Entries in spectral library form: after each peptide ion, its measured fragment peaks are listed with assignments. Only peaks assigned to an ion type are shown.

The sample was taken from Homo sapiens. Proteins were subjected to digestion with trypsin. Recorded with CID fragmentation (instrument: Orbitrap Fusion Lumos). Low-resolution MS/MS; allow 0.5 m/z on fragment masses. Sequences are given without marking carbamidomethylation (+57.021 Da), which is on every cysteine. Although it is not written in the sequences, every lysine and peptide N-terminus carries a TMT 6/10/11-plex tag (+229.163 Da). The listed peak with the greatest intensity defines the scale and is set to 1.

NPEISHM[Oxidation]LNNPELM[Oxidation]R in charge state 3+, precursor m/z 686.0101
```
1) Mz 445.30 Int 0.13 [y7²⁺]
2) Mz 454.28 Int 0.27 [b6²⁺]
3) Mz 527.82 Int 0.81 [b7²⁺]
4) Mz 570.33 Int 0.29 [b3]
5) Mz 584.36 Int 0.42 [b8²⁺]
6) Mz 641.42 Int 0.27 [b9²⁺]
7) Mz 643.47 Int 1.00 [y5-H2O]
8) Mz 661.44 Int 0.57 [y5]
9) Mz 666.43 Int 0.24 [b4-NH3]
10) Mz 698.45 Int 0.34 [b10²⁺]
11) Mz 743.95 Int 0.15 [y12²⁺]
12) Mz 770.55 Int 0.33 [b5]
13) Mz 775.40 Int 0.19 [y6]
14) Mz 811.46 Int 0.17 [b12²⁺]
15) Mz 907.49 Int 0.12 [b6]
16) Mz 941.54 Int 0.14 [b14²⁺]
17) Mz 1002.56 Int 0.32 [y8]
18) Mz 1149.58 Int 0.15 [y9]
```
Estimated probability: 0.99

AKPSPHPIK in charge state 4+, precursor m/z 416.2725
```
1) Mz 293.92 Int 1.00 [y3²⁺]
2) Mz 359.79 Int 0.23 [b6³⁺]
3) Mz 376.28 Int 0.38 [y1]
4) Mz 377.30 Int 0.10 [y1 isotope]
5) Mz 422.07 Int 0.16 [b4²⁺]
6) Mz 489.34 Int 0.29 [y2]
7) Mz 490.34 Int 0.07 [y2 isotope]
8) Mz 502.68 Int 0.12 [y7²⁺]
9) Mz 538.86 Int 0.63 [b6²⁺]
10) Mz 586.47 Int 0.18 [y3]
```
Estimated probability: 0.99

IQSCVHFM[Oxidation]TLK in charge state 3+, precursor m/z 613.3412
```
1) Mz 376.34 Int 0.62 [y1]
2) Mz 478.03 Int 0.98 [b6²⁺]
3) Mz 489.45 Int 0.18 [y2]
4) Mz 551.55 Int 0.49 [b7²⁺]
5) Mz 560.58 Int 1.00 [y7²⁺]
6) Mz 590.45 Int 0.29 [y3]
7) Mz 719.39 Int 0.46 [y4-H2O]
8) Mz 720.40 Int 0.26 [y4-H2O isotope]
9) Mz 732.32 Int 0.44 [b10²⁺]
10) Mz 737.44 Int 0.16 [y4]
11) Mz 817.52 Int 0.27 [b5]
12) Mz 1021.54 Int 0.22 [y6]
```
Estimated probability: 0.99

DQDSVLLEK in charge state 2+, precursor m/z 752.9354
```
1) Mz 345.23 Int 0.23 [b1]
2) Mz 376.30 Int 0.40 [y1]
3) Mz 377.32 Int 0.15 [y1 isotope]
4) Mz 505.41 Int 0.31 [y2]
5) Mz 506.40 Int 0.12 [y2 isotope]
6) Mz 588.32 Int 1.00 [b3]
7) Mz 618.43 Int 0.27 [y3]
8) Mz 675.35 Int 0.19 [b4]
9) Mz 731.61 Int 0.25 [y4]
10) Mz 774.42 Int 0.17 [b5]
11) Mz 887.47 Int 0.21 [b6]
12) Mz 917.68 Int 0.55 [y6]
13) Mz 1129.70 Int 0.12 [b8]
```
Estimated probability: 0.99